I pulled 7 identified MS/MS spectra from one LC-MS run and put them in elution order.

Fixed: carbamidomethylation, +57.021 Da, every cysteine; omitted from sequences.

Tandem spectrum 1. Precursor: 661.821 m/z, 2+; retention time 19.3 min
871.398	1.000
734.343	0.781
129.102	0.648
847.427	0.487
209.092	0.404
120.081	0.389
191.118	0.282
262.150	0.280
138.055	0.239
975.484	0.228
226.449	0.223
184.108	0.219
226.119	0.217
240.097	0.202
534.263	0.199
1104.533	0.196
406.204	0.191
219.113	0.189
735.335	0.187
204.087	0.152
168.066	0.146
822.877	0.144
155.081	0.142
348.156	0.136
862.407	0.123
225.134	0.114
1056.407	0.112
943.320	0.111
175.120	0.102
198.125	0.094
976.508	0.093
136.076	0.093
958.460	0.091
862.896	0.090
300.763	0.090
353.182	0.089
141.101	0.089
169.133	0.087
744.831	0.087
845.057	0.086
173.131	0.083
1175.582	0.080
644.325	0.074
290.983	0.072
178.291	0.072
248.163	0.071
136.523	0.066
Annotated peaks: immonium F 120.08, y1 175.12, a2 191.12, b2 219.11, y2 262.15, b3 348.16, y4 406.20, y5 534.26, y7 734.34, y8 847.43, y9-NH3 958.46, y9 975.48, y10 1104.53
Rank 1: FAEQLAEQGSSR, probability 99%
Molecular formula: C55H87N17O21
Calculated monoisotopic mass: 1321.6262 Da
Measured neutral mass: 1321.627 Da

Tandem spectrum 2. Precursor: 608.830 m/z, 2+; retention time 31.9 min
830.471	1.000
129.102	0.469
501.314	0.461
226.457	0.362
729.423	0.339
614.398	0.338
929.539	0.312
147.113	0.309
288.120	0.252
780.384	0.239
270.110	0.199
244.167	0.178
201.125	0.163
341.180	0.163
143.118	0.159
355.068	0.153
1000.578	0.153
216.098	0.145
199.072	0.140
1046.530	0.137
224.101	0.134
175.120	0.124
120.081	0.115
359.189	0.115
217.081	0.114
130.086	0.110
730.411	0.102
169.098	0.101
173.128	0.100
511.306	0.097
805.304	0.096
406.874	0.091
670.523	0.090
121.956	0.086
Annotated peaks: int. VT-CO 173.13, y1 175.12, b2-H2O 199.07, int. VT 201.13, b2 217.08, b3-H2O 270.11, b3 288.12, int. SAVT 359.19, y5 501.31, y6 614.40, y7 729.42, y8 830.47, y9 929.54, y10 1000.58
Rank 1: ESAVTDLGVAVR, probability 99%
Molecular formula: C51H89N15O19
Calculated monoisotopic mass: 1215.6459 Da
Measured neutral mass: 1215.645 Da

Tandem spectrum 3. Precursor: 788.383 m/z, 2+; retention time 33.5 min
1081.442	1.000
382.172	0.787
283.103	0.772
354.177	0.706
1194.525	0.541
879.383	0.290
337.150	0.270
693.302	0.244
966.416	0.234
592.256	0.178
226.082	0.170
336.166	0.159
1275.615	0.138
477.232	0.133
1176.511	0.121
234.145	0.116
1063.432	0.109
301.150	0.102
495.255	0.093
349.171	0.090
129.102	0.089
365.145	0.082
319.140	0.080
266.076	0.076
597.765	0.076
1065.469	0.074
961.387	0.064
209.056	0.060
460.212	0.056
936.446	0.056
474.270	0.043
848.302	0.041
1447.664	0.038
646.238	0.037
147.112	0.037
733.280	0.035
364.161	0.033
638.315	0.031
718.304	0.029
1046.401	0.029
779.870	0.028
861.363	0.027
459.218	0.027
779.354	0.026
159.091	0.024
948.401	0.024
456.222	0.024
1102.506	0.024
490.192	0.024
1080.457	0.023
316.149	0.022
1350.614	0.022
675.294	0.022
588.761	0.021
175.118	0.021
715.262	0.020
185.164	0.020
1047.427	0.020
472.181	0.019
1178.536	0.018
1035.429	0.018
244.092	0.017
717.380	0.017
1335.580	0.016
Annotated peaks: y1 175.12, b3 301.15, y8-NH3++ 460.21, y4 474.27, y11++ 638.32, precursor-NH3++ 779.87, y8 936.45, y9 1065.47, b10 1102.51, y11 1275.62, y13 1447.66
Rank 1: KGDPIEFAEDEGIR, probability 90%
Molecular formula: C68H106N18O25
Calculated monoisotopic mass: 1574.7577 Da
Measured neutral mass: 1574.751 Da

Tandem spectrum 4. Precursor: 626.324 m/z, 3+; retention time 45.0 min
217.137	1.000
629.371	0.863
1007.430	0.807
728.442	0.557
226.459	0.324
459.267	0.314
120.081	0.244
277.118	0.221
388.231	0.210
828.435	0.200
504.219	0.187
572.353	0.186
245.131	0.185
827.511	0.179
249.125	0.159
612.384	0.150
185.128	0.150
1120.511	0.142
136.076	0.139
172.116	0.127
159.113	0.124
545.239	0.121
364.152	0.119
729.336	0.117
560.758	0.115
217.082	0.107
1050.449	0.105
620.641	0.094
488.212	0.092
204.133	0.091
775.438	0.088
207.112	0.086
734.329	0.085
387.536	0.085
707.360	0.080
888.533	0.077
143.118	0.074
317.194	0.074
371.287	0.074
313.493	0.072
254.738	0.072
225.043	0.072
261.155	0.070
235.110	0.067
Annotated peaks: immonium F 120.08, a2 249.13, b2 277.12, y3 317.19, y4 388.23, y5 459.27, b5-H2O 488.21, int. PMTSQ 545.24, y6 572.35, y7 629.37, y8 728.44, y9 827.51, b10 1050.45
Rank 1: FEAGTPMTSQVVGLAAAAR, probability 99%
Molecular formula: C81H133N23O26S
Calculated monoisotopic mass: 1875.9513 Da
Measured neutral mass: 1875.950 Da

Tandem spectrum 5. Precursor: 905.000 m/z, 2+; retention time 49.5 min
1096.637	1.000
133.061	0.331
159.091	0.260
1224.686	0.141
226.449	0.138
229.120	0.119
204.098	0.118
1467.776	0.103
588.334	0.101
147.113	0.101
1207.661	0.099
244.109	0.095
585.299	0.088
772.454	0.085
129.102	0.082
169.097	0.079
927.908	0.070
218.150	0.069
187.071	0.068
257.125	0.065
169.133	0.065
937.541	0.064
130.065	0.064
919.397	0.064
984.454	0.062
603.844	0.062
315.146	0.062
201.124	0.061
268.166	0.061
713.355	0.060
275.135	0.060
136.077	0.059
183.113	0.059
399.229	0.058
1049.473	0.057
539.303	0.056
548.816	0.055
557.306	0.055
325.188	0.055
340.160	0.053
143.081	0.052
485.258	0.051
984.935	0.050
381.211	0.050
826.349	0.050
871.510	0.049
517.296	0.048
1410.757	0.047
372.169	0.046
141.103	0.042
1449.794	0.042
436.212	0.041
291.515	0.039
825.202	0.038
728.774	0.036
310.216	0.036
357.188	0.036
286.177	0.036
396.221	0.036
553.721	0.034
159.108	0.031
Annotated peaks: y1-H2O 129.10, y1 147.11, immonium W 159.09, int. EG 187.07, a2 201.12, y2 218.15, b2 229.12, int. GW 244.11, int. WQ 315.15, int. PQV 325.19, int. LGW 357.19, b4-H2O 381.21, int. PQVA 396.22, b4 399.23, y5 517.30, y11++ 548.82, a5 557.31, b5 585.30, y6 588.33, y12-H2O++ 603.84, b6 713.36, y8 772.45, y9 871.51, y11 1096.64, y12-NH3 1207.66, y12 1224.69, y13 1410.76, y14-H2O 1449.79, y14 1467.78
Rank 1: EVLGWQPQVALAEGIAK, probability 99%
Molecular formula: C83H133N21O24
Calculated monoisotopic mass: 1807.9832 Da
Measured neutral mass: 1807.985 Da

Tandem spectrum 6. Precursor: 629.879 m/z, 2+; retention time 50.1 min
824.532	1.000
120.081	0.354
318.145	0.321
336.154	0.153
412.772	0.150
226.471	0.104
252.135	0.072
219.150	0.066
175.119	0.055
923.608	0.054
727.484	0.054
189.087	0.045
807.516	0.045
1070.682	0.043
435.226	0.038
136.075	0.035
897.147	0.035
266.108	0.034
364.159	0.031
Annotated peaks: immonium F 120.08, y1 175.12, b2 189.09, b3-H2O 318.15, b3 336.15, y8++ 412.77, b4 435.23, y7 727.48, y8-NH3 807.52, y8 824.53, y9 923.61, y10 1070.68
Rank 1: TSFVPGVLLAVR, probability 90%
Molecular formula: C59H99N15O15
Calculated monoisotopic mass: 1257.7445 Da
Measured neutral mass: 1257.743 Da

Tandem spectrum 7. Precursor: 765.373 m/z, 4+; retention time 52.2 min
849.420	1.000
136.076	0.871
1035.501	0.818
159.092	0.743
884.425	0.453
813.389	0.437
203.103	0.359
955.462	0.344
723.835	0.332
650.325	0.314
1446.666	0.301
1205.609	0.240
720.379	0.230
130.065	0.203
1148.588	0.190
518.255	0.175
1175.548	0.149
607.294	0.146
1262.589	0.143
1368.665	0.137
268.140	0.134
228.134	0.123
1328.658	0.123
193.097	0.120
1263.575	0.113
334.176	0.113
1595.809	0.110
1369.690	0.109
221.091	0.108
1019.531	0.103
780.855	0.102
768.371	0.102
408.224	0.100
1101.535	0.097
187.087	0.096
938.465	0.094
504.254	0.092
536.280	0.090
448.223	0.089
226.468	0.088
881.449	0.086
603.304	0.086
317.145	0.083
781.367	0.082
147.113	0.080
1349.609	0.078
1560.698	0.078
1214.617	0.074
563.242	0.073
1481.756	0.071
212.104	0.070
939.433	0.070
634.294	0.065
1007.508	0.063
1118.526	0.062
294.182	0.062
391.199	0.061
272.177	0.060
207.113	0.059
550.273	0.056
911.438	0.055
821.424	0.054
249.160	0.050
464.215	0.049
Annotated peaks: immonium Y 136.08, y1 147.11, immonium W 159.09, int. PN 212.10, b2 268.14, y2 294.18, b9++ 518.26, b5 550.27, b11++ 603.30, b6 607.29, b7 720.38, a8 821.42, b8 849.42, b16-H2O++ 884.43, a9 1007.51, b9 1035.50, b10 1148.59, b11 1205.61
Rank 1: (-17.03)-QRPGQGLEWIGMTHPNSGSTNYNQKFK, probability 90%
Molecular formula: C134H200N40O41S
Calculated monoisotopic mass: 3057.4515 Da
Measured neutral mass: 3057.463 Da

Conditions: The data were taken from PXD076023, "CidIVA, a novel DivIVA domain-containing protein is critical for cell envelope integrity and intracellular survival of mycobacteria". The study examines the function of DivIVA-domain proteins of Mycobacterium smegmatis, here the interaction partners of Msm5083 in lipid biogenesis. Anti-FLAG immunoprecipitates from a strain expressing 3XFLAG-tagged Msm5083 and from a control strain carrying the empty 3XFLAG vector, both grown 12 h, were compared in four biological replicates each. The sample: organism: Mycobacterium smegmatis; material: cell lysate immunoprecipitate; treatment: anti-FLAG pull-down; time: 12 h growth. Protease: trypsin. Mass spectrometer: orbitrap. Fragmentation method: HCD.